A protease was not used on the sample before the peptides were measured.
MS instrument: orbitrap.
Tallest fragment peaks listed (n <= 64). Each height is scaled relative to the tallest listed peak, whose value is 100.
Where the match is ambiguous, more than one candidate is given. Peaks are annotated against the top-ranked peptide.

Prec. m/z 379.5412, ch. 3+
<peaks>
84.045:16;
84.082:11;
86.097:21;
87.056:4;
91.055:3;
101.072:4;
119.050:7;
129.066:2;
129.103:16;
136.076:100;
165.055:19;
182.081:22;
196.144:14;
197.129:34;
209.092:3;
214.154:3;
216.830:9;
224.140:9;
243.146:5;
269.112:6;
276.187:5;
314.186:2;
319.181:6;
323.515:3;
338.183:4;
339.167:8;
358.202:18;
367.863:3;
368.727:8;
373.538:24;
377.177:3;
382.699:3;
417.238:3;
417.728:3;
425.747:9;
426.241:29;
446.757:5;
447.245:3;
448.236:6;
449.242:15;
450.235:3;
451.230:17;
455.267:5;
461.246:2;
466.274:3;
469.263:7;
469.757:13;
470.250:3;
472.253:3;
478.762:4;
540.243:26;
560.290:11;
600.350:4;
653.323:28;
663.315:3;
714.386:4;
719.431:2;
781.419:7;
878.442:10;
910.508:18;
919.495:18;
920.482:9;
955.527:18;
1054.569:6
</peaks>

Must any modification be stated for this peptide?
The answer is no.

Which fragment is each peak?
182.081,y1 +Y
269.112,y2 +S
540.243,y4 +RD
653.323,y5 +I
781.419,y6 +K
448.236,y7(2+) +N
955.527,b8
382.699,y6-NH3(2+)
878.442,y7-NH3
224.140,b2-H2O
338.183,b3-H2O
339.167,b3-NH3
466.274,b4-H2O
368.727,b6-NH3(2+)
425.747,b7-H2O(2+)
426.241,b7-NH3(2+)
469.263,b8-H2O(2+)
469.757,b8-NH3(2+)
101.072,a1
214.154,a2
373.538,precursor-H2O(3+)
243.146,NK internal
472.253,IRDS internal
84.045,immonium Q-NH3
84.082,immonium K-NH3
86.097,immonium L/I
87.056,immonium N
136.076,immonium Y

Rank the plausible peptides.
QLNKIRDSY
Confidence in the match: 99%

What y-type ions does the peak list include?
y1, y2, y4, y5, y6 and y7.

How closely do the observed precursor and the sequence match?
That is an error of +2.8 ppm, since the calculated m/z is 379.5401.

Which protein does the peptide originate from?
Hyaluronan mediated motility receptor (HMMR, O75330), residues 617 to 625.